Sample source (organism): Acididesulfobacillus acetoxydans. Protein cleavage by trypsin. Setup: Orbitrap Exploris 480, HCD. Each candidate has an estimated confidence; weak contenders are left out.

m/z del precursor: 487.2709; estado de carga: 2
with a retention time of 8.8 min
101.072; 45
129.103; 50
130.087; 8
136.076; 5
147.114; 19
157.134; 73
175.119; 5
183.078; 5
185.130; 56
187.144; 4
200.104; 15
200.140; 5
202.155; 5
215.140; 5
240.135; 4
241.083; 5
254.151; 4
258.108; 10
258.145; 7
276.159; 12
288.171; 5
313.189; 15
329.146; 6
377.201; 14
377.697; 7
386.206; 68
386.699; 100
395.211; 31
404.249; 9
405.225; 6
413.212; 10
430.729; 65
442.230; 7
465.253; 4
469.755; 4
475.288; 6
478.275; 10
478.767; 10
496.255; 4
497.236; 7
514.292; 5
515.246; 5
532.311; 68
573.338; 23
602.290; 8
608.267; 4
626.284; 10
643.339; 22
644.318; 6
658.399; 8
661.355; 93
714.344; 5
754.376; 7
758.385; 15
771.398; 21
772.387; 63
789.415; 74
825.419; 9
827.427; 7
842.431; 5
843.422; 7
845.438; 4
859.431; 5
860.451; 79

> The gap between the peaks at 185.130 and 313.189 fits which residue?
The observed gap, 128.059, agrees with the residue mass of glutamine (Q), 128.059.

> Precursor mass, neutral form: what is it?
From (m/z − 1.00728) × 2 we get 972.527 Da.

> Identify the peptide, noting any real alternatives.
LAQEGAKEK
Estimated confidence: 0.99

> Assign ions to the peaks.
y7-NH3++ at 386.699 | y6+ at 661.355 | y8+ at 860.451 | y7+ at 789.415 | a2+ at 157.134 | y5+ at 532.311 | y7-H2O++ at 386.206 | y8++ at 430.729 | y7-NH3+ at 772.387 | b2+ at 185.130 | y1-H2O+ at 129.103 | immonium Q at 101.072 | y7++ at 395.211 | y6-H2O+ at 643.339 | y7-H2O+ at 771.398 | y1+ at 147.114 | int AQ at 200.104 | b3+ at 313.189 | y2+ at 276.159 | int QE at 258.108 | y3+ at 404.249 | y1-NH3+ at 130.087 | b8+ at 827.427 | b4+ at 442.230 | y2-H2O+ at 258.145 | y8-NH3+ at 843.422 | int AQE at 329.146 | y4+ at 475.288 | int AK at 200.140

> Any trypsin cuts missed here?
1, C-terminal to K7.

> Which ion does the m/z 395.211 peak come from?
m/z 395.211 = y7++; the last 7 residues (QEGAKEK), charge 2+.

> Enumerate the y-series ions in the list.
y1, y2, y3, y4, y5, y6, y7 and y8.

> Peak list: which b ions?
b2, b3, b4 and b8.